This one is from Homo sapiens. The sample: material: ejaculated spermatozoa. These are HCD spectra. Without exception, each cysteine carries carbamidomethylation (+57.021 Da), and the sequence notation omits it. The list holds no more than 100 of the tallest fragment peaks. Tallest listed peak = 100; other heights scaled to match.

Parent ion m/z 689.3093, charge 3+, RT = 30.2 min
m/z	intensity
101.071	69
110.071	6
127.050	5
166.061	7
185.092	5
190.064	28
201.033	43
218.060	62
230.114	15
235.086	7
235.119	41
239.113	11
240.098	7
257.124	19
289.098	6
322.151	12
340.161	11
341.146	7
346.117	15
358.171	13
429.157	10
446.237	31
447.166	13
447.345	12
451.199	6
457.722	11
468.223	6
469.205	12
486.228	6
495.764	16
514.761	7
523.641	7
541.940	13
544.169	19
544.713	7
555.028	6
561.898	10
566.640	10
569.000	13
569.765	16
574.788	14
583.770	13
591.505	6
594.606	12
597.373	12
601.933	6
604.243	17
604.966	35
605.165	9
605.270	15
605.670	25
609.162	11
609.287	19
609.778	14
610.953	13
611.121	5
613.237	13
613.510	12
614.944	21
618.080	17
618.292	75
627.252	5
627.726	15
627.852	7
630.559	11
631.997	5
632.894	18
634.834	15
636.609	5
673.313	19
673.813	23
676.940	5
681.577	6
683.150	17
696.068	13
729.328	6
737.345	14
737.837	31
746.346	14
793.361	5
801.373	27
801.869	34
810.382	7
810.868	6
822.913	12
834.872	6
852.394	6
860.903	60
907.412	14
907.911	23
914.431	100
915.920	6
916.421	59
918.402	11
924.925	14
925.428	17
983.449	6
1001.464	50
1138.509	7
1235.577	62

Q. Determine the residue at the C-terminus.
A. Serine, S.

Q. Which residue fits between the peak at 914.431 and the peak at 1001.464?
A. gap=87.033; residue=serine (S); residue mass=87.032

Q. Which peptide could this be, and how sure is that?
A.
1. GCQTQQQPHSPQNESRPS | 99%

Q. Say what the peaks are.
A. 446.237 = y4; 914.431 = y8; 457.722 = y8++; 1001.464 = y9; 569.765 = y10++; 1235.577 = y11; 618.292 = y11++; 746.346 = y13++; 810.382 = y14++; 860.903 = y15++; 924.925 = y16++; 218.060 = b2; 346.117 = b3; 447.166 = b4; 185.092 = y2-H2O; 983.449 = y9-H2O; 609.287 = y11-H2O++; 609.778 = y11-NH3++; 673.313 = y12-H2O++; 673.813 = y12-NH3++; 737.345 = y13-H2O++; 737.837 = y13-NH3++; 801.373 = y14-H2O++; 801.869 = y14-NH3++; 852.394 = y15-NH3++; 915.920 = y16-H2O++; 916.421 = y16-NH3++; 429.157 = b4-H2O; 190.064 = a2; 230.114 = int(QT); 235.119 = int(PH); 257.124 = int(QQ); 289.098 = int(CQ); 322.151 = int(PHS); 340.161 = int(PQN); 358.171 = int(QTQ); 469.205 = int(PQNE); 486.228 = int(QTQQ); 101.071 = imm Q; 110.071 = imm H; 925.428 = y16++ 13C

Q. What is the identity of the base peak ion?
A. m/z 914.431 is y8: the last 8 residues (PQNESRPS), charge 1+.

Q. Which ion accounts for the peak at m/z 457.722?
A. What appears at m/z 457.722 is y8++, namely the last 8 residues (PQNESRPS), charge 2+.

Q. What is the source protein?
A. Sperm mitochondrial-associated cysteine-rich protein (SMCP, P49901), residues 98 to 115.